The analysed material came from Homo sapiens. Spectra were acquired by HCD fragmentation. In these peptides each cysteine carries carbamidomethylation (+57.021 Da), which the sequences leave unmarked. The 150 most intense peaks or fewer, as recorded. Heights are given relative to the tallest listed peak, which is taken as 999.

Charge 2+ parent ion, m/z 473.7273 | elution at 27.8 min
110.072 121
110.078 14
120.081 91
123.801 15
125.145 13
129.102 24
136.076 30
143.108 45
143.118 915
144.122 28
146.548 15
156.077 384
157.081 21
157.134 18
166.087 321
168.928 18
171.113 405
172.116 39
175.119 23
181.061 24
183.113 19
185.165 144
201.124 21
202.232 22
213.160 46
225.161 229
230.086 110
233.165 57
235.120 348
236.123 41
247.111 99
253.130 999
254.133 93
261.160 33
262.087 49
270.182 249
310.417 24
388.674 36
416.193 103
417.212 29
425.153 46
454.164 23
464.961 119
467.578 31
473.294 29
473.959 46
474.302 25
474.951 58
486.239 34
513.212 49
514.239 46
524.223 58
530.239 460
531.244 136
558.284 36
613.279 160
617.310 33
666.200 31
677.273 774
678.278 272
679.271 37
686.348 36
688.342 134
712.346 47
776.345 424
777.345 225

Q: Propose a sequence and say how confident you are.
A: GLVM(ox)NYPH
Match confidence: confident, 99%

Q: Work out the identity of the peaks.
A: y2 (253.130), a2 (143.118), y5 (677.273), y4 (530.239), y6 (776.345), b2 (171.113), y1 (156.077), y2-H2O (235.120), y5 isotope (678.278), b3 (270.182), y6 isotope (777.345), y5-CH4SO (613.279), int LV-CO (185.165), y4 isotope (531.244), immonium H (110.072), y3 (416.193), int VM(ox) (247.111), y2 isotope (254.133), int M(ox)N (262.087), y4-NH3 (513.212), y6-CH4SO (712.346), int LV (213.160), int M(ox)NY (425.153), b5-NH3 (514.239), y2-H2O isotope (236.123), b2 isotope (172.116), y6^2+ (388.674), immonium Y (136.076), a2 isotope (144.122), y1 isotope (157.081)

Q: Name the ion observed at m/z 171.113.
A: The ion at m/z 171.113 is b2, corresponding to the first 2 residues (GL), charge 1+.

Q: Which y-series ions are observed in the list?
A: y1, y2, y3, y4, y5 and y6.

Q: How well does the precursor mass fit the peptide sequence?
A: The theoretical m/z is 473.7262, which gives an error of +2.3 ppm.